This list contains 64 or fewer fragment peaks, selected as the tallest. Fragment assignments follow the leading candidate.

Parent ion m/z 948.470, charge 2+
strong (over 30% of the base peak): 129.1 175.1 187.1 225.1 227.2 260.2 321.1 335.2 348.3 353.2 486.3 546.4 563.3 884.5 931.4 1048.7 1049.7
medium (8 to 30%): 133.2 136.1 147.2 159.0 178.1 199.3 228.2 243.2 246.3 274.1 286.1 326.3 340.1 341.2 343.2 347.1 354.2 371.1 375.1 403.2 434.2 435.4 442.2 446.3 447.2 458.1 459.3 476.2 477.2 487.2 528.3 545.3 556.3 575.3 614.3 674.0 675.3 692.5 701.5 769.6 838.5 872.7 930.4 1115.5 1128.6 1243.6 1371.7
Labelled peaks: 147.2 [y1], 260.2 [y2], 486.3 [y4], 614.3 [y5], 701.5 [y6], 838.5 [y7], 476.2 [y8(2+)], 1048.7 [y9], 187.1 [b2], 286.1 [b3], 446.3 [b4], 129.1 [y1-H2O], 243.2 [y2-NH3], 159.0 [a2], 487.2 [y4+i]
Interpretation: GEVC[Carbamidomethyl]C[Carbamidomethyl]IEPLHSKPELK
ID confidence: 0.99
Alternative assignments: none close
Formula: C81H134N22O26S2
Calculated mass: 1894.9281 Da
Intensity explained: 26%
Bonds covered: 11 of 15
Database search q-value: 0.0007
Source protein: Vacuolar protein sorting-associated protein 8 homolog (VPS8, Q8N3P4)

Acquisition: The sample material stems from Homo sapiens. Proteomic profiling of nine commonly used hepatocellular carcinoma cell lines, with each cell line's digest fractionated by high-pH reversed-phase chromatography into six fractions and analysed by data-dependent LC-MS/MS. The aim is a proteome overview of the cell lines and a spectral library for DIA quantification. The runs here are the six fractions of one replicate of the HCCLM3 cell line. Recorded for this sample: run type: fraction series; strain: HCCLM3; material: cultured cells; health: hepatocellular carcinoma; medium: DMEM with 10% fetal bovine serum; extract: whole-cell lysate tryptic peptides, high-pH reversed-phase fractionated; fraction: 3. Proteins were proteolysed with trypsin. For these measurements the instrument was Q Exactive HF and fragmentation was done by HCD. Fragment m/z values are accurate only to about 0.5.